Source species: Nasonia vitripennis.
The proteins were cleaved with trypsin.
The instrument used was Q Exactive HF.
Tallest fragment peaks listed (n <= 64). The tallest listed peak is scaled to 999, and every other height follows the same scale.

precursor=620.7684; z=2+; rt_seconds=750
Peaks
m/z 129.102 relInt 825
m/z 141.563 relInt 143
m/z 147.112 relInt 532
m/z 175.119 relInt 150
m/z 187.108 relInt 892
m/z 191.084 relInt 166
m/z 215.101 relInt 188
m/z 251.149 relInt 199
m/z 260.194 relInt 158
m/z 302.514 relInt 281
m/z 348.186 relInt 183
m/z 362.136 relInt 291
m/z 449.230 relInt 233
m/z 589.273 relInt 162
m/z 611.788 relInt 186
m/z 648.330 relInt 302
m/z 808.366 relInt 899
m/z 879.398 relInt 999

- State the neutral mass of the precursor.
  The calculation (m/z − 1.00728) × 2 returns 1239.522 Da.

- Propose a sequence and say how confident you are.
  DVM[Oxidation]AC[Carbamidomethyl]AQTGSGK
Confidence: very strong

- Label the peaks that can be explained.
  m/z 147.112: y1 +K
m/z 348.186: y4 +GSG
m/z 449.230: y5 +T
m/z 648.330: y7 +AQ
m/z 808.366: y8 +C[Carbamidomethyl]
m/z 879.398: y9 +A
m/z 215.101: b2 +DV
m/z 362.136: b3 +M[Oxidation]
m/z 129.102: y1-H2O
m/z 187.108: a2

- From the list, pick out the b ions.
  b2 and b3.

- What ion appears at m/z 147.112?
  The ion y1 accounts for m/z 147.112: the last residue (K), charge 1+.

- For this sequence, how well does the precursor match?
  Error -0.1 ppm vs. calculated m/z 620.7685.

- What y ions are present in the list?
  y1, y4, y5, y7, y8 and y9.